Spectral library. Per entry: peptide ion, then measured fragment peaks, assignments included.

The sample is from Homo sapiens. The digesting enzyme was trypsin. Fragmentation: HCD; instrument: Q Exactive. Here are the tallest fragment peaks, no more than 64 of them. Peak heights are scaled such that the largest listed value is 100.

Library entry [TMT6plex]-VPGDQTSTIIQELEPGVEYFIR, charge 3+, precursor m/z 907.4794
155.082 <8> [internal-PG]; 175.119 <14> [y1]; 215.139 <4> [internal-TI]; 225.123 <4> [internal-EL-H2O]; 230.113 <4> [internal-QT]
230.170 <11> [cleaved tag]; 240.098 <5> [internal-QE-H2O]; 241.082 <4>; 242.150 <9> [internal-IQ]; 243.134 <3> [internal-EL]
254.113 <4>; 254.150 <6> [internal-PGV]; 258.108 <12> [internal-QE]; 270.108 <3> [internal-PGD]; 288.203 <4> [y2]
299.673 <4> [y4++]; 301.244 <9> [a1]; 308.187 <6>; 329.239 <35> [b1]; 337.187 <5>
354.166 <4>; 363.703 <9>; 371.193 <9> [internal-IQE]; 383.192 <10> [internal-EPGV]; 391.224 <5>
398.168 <5> [internal-PGDQ]; 400.229 <5>; 405.221 <7>; 414.227 <29>; 435.272 <4> [y3]
439.732 <12>; 448.737 <6>; 481.250 <9>; 483.313 <5> [b3]; 490.256 <18>
499.261 <11>; 546.256 <5> [internal-PGVEY]; 555.803 <10>; 598.338 <42> [b4]; 651.273 <5>
669.285 <4>; 693.325 <4> [internal-PGVEYF]; 726.399 <21> [b5]; 727.376 <9> [y5]; 826.446 <4> [y6]
827.447 <11> [b6]; 883.468 <9> [y7]; 896.468 <5> [b7-H2O]; 914.478 <7> [b7]; 963.495 <6> [y8-NH3]
971.500 <4>; 980.520 <100> [y8]; 997.516 <32> [b8-H2O]; 1015.526 <25> [b8]; 1091.553 <6> [y9-H2O]
1109.563 <18> [y9]; 1110.585 <10>; 1128.610 <20> [b9]; 1222.647 <17> [y10]; 1241.695 <10> [b10]
1351.689 <10> [y11]; 1462.727 <6> [y12-NH3]; 1479.747 <9> [y12]; 1592.833 <7> [y13]
Confidence: 99%

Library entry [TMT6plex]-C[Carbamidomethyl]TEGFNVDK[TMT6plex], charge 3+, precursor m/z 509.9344
120.081 <82> [immonium F]; 141.102 <3>; 159.092 <3>; 169.097 <4>; 170.060 <3>
173.150 <3>; 175.119 <4>; 175.156 <3>; 176.160 <3>; 177.102 <13> [internal-GF-CO]
186.124 <12>; 188.160 <3>; 205.098 <3> [internal-GF]; 229.167 <2>; 230.170 <56> [cleaved tag]
248.181 <16>; 256.139 <4>; 262.118 <5> [internal-FN]; 300.682 <2>; 301.644 <3>
312.213 <3>; 316.165 <3>; 329.239 <3>; 330.271 <1>; 331.219 <1>
335.684 <3>; 362.205 <7> [a1]; 375.273 <4>; 376.276 <100> [y1]; 382.230 <3>
390.201 <24> [b1]; 400.276 <6>; 444.303 <4>; 445.298 <4>; 447.222 <6>
463.255 <9> [a2]; 473.238 <6> [b2-H2O]; 473.294 <3> [y2-H2O]; 491.250 <20> [b2]; 491.303 <90> [y2]
528.335 <9>; 542.351 <4>; 557.387 <2>; 576.266 <3>; 590.372 <20> [y3]
592.296 <12> [a3]; 600.357 <5>; 602.281 <3> [b3-H2O]; 620.292 <44> [b3]; 630.328 <2>
631.308 <4>; 641.419 <3>; 649.318 <4> [a4]; 659.304 <12> [b4-H2O]; 676.314 <4>
677.313 <91> [b4]; 687.389 <8> [y4-NH3]; 704.414 <6> [y4]; 778.374 <3>; 796.387 <28> [a5]
824.382 <23> [b5]; 893.404 <2>; 910.432 <5> [a6]; 938.423 <19> [b6]
Confidence: 99%

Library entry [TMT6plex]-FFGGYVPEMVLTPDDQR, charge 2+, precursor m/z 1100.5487
138.055 <27>; 158.092 <4> [y1-NH3]; 168.065 <9>; 175.119 <14> [y1]; 176.160 <2>
186.076 <4>; 188.160 <2>; 199.108 <2> [internal-TP]; 204.087 <9>; 227.103 <10> [internal-PE]
230.170 <44> [cleaved tag]; 248.180 <5>; 268.140 <2>; 269.124 <5>; 285.166 <2> [y2-H2O]
286.151 <9> [y2-NH3]; 303.178 <100> [y2]; 328.114 <5> [internal-PDD]; 345.197 <7>; 349.244 <18> [a1]
358.143 <9> [internal-PEM]; 376.276 <5>; 377.238 <32> [b1]; 416.268 <2>; 418.204 <20> [y3]
429.217 <4>; 456.172 <2> [internal-PDDQ]; 457.210 <8> [internal-VPEM]; 496.311 <7> [a2]; 524.308 <13> [b2]
581.328 <10> [b3]; 596.233 <2>; 613.259 <9> [y5-NH3]; 626.464 <2>; 630.285 <12> [y5]
638.350 <26> [b4]; 671.345 <2> [internal-PEMVLT]; 714.302 <2> [y6-NH3]; 731.330 <3> [y6]; 773.418 <35> [a5]
800.412 <3>; 801.413 <58> [b5]; 844.413 <2> [y7]; 872.486 <11> [a6]; 899.480 <4>
900.481 <49> [b6]; 1074.523 <9> [y9]; 1078.533 <4>; 1098.582 <2> [a8]; 1126.579 <8> [b8]
1256.589 <4>; 1257.611 <9> [b9]; 1282.606 <2> [y11-H2O]; 1300.621 <35> [y11]; 1356.678 <4> [b10]
1399.687 <2> [y12]; 1469.768 <2> [b11]; 1562.749 <2> [y13]; 1676.800 <8> [y15]; 1823.854 <10> [y16]
1970.927 <2>; 2041.970 <5>; 2042.970 <9>; 2045.976 <6>
Confidence: 99%